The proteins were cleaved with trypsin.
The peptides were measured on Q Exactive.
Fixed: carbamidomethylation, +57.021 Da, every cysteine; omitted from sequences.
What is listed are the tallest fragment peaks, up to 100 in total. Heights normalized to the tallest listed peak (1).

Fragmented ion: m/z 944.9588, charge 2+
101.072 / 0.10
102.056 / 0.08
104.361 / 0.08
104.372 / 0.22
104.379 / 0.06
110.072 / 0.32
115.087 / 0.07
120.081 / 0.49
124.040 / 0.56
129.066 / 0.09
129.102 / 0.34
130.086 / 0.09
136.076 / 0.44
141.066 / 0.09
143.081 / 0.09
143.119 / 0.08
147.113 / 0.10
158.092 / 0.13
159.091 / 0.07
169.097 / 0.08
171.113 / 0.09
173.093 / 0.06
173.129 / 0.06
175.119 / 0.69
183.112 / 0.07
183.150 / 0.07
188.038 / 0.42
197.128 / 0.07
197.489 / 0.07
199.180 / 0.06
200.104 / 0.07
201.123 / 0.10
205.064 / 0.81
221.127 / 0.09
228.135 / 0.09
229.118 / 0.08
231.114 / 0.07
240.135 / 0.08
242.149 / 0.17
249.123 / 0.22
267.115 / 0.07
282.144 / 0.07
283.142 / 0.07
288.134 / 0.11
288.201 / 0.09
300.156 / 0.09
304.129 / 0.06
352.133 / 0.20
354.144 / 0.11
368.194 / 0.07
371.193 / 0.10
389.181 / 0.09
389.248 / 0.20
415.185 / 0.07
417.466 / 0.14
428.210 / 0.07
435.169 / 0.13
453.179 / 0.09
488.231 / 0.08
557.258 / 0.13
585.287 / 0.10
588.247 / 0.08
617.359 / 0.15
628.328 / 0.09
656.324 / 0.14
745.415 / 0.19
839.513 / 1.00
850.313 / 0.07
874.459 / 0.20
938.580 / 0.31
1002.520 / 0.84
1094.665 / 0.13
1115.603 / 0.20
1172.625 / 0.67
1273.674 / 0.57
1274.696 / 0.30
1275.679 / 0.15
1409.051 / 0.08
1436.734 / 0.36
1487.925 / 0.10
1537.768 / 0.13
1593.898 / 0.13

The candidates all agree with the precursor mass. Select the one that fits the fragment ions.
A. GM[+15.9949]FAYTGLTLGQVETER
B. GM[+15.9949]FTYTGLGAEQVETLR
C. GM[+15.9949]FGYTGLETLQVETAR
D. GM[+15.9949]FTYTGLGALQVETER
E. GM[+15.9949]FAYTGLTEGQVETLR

B: GM[+15.9949]FTYTGLGAEQVETLR. Count the b and y ions that match: 4 for A, 15 for B, 4 for C, 11 for D and 8 for E.

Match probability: 0.99
Peak assignments:
m/z 101.072: immonium Q
m/z 102.056: immonium E
m/z 120.081: immonium F
m/z 129.066: int(GA)
m/z 136.076: immonium Y
m/z 141.066: b2-CH4SO
m/z 143.119: int(GL-CO)
m/z 158.092: y1-NH3
m/z 171.113: int(GL)
m/z 175.119: y1
m/z 201.123: int(VE-CO)
m/z 205.064: b2
m/z 221.127: int(FT-CO)
m/z 228.135: int(QV)
m/z 229.118: int(VE)
m/z 231.114: int(FT-H2O)
m/z 242.149: int(LGA)
m/z 249.123: int(FT)
m/z 288.134: b3-CH4SO
m/z 288.201: y2
m/z 352.133: b3
m/z 371.193: int(LGAE)
m/z 389.181: b4-CH4SO
m/z 389.248: y3
m/z 428.210: int(AEQV)
m/z 435.169: b4-H2O
m/z 453.179: b4
m/z 617.359: y5
m/z 628.328: y12-H2O++
m/z 745.415: y6
m/z 874.459: y7
m/z 1002.520: y9
m/z 1115.603: y10
m/z 1172.625: y11
m/z 1273.674: y12
m/z 1436.734: y13
m/z 1537.768: y14